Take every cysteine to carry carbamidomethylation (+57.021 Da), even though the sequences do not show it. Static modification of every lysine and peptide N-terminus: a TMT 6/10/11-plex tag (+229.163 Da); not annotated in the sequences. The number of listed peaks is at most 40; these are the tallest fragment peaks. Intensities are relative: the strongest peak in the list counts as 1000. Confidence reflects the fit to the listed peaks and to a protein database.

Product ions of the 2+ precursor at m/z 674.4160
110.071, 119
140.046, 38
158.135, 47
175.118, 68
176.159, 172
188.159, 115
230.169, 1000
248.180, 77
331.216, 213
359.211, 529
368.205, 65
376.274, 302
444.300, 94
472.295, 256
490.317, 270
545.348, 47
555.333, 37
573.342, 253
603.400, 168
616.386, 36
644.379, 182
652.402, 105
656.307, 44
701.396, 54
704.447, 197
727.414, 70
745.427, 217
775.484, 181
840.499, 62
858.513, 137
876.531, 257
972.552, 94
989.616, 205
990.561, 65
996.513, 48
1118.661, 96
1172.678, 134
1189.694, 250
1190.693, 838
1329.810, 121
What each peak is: y1 376.27; y2 490.32; y3 603.40; y4 704.45; y5 775.48; y6 876.53; y7 989.62; b1 359.21; b2 472.30; b3 573.34; b4 644.38; b5 745.43; b6 858.51; b7 972.55; b3-H2O 555.33; b5-H2O 727.41; b6-H2O 840.50; a1 331.22; a2 444.30; a3 545.35; a4 616.39; cleaved tag 230.17
Interpretation: ELTATLNK
Confidence: 99%
Monoisotopic mass: 1346.8175 Da
Precursor error: -0.0 ppm
Share of listed intensity explained: 66%
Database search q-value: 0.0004
Protein: Uncharacterized protein (NEMVEDRAFT_v1g221291, A7T2A8)
Position in protein: 141-148
Organism: Nematostella vectensis
Neutral mass: 1346.817 Da
Order not shown by the fragments: none

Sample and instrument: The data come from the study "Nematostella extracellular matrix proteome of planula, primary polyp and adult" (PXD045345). The biological source of the sample is Nematostella vectensis. Enzyme used for proteolysis: trypsin. Instrument | Q Exactive.